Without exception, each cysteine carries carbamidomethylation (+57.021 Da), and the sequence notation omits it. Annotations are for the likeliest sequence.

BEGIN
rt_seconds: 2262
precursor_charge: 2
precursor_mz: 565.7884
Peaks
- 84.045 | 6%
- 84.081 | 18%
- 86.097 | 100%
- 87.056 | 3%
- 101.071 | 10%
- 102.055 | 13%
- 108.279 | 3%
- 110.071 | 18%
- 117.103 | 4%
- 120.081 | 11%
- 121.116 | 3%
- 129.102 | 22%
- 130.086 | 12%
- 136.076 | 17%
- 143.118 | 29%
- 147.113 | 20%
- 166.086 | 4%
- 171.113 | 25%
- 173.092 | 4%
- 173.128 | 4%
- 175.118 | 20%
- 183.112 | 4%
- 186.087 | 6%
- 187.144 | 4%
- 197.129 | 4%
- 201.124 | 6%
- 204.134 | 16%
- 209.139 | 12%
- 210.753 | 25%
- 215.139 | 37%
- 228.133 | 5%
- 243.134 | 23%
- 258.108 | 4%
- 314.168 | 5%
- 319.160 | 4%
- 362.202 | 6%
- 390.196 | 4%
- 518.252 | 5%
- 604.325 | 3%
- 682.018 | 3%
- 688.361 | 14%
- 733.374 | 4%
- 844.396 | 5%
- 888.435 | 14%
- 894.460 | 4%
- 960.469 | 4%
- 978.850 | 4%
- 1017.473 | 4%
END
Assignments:
ion	m/z
Imm-L/I	86.097
a2	215.139
internal GL-CO	143.118
internal GL	171.113
b2	243.134
y1-H2O	129.102
y1	147.113
Imm-K-NH3	84.081
y2	204.134
y9	888.435
y7	688.361
Imm-E	102.055
y1-NH3	130.086
Imm-Q	101.071
Imm-E-H2O	84.045
b3	314.168
y5	518.252
y3	319.160
internal AEG	258.108
y10	1017.473
y4	390.196
Top candidate: IEAEGLQADGK
Estimated confidence: confident, 99%
Modified residues: none
Chemical formula: C47H79N13O19
Theoretical neutral mass: 1129.5615 Da
Precursor mass error: +0.6 ppm
Matched intensity: 67%
Backbone bonds with an ion: 9 of 10
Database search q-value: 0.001
Measured neutral mass: 1129.562 Da

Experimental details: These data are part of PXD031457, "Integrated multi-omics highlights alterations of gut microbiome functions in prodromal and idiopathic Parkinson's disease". Experimental condition: organism: human gut metagenome; material: feces. Digestion enzyme: trypsin. The mass spectrometer was Q Exactive HF.